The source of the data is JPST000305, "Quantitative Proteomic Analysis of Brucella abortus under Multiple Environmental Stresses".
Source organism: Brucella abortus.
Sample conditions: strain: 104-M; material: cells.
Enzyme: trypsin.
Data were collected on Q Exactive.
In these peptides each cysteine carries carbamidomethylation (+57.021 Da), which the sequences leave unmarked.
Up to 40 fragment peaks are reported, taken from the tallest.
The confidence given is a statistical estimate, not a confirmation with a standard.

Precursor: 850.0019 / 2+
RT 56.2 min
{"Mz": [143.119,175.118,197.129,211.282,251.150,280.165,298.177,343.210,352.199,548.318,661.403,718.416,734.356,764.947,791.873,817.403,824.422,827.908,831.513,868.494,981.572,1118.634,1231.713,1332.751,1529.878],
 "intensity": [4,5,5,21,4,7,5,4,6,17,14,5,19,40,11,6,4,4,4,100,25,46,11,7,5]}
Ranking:
- AVPVTIHIPLSEVPAR (99%)
Modifications: none
Chemical formula: C78H131N21O21
Theoretical neutral mass: 1697.9828 Da
Bonds covered: 8 of 15
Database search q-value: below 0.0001
Taxon: Brucella abortus
Precursor neutral mass: 1697.989 Da
Peak labels: y1 175.118; y3 343.210; y8 868.494; y9 981.572; y10 1118.634; y11 1231.713; y12 1332.751; y14 2+ 764.947; b7 718.416; b8 831.513; a2 143.119; int VP 197.129; int IH 251.150; int PVT-H2O 280.165; int PVT 298.177; int TIH 352.199; int PVTIH 548.318; int PVTIHI 661.403